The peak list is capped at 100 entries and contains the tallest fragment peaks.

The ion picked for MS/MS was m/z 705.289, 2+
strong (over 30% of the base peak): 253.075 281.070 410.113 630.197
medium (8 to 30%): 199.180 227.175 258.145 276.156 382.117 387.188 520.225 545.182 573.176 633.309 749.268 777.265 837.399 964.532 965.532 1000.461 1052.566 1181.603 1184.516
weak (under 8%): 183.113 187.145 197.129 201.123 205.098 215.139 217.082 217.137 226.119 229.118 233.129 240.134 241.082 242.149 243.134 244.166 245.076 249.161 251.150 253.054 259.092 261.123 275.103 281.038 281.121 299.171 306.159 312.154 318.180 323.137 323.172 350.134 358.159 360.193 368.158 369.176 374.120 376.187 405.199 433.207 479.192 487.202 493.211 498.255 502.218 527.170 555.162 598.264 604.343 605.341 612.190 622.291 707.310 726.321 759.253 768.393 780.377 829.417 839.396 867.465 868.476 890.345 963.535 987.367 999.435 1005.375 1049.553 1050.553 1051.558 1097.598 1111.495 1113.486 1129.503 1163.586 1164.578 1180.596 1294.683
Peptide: C(pyrocam)HEYGFLDEEK (prob. 0.75)
Fragment ions:
  276.156 y2
  405.199 y3
  520.225 y4
  633.309 y5
  780.377 y6
  837.399 y7
  1000.461 y8
  1129.503 y9
  281.070 b2
  410.113 b3
  573.176 b4
  630.197 b5
  777.265 b6
  890.345 b7
  1005.375 b8
  258.145 y2-H2O
  387.188 y3-H2O
  502.218 y4-H2O
  1111.495 y9-H2O
  555.162 b4-H2O
  612.190 b5-H2O
  759.253 b6-H2O
  987.367 b8-H2O
  253.075 a2
  382.117 a3
  545.182 a4
  749.268 a6
  201.123 internal-LD-CO
  205.098 internal-GF
  217.082 internal-DE-CO
  229.118 internal-LD
  241.082 internal-EE-H2O
  245.076 internal-DE
  259.092 internal-EE
  318.180 internal-GFL
  350.134 internal-EYG
  358.159 internal-LDE
  368.158 internal-YGF
  374.120 internal-DEE
  376.187 internal-FLD
  433.207 internal-GFLD
  487.202 internal-LDEE

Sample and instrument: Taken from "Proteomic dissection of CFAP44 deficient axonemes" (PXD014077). Origin (species): Leishmania mexicana MHOM/GT/2001/U1103. Experimental condition: strain: MHOM/GT/2001/U1103 Cas9 T7; material: flagellar skeletons (axonemes) of promastigotes; genotype: parental (Cas9 T7); extract: detergent- and salt-insoluble flagellar skeleton fraction. Protein cleavage by trypsin. The measurements used Q Exactive as the mass spectrometer and HCD for fragmentation.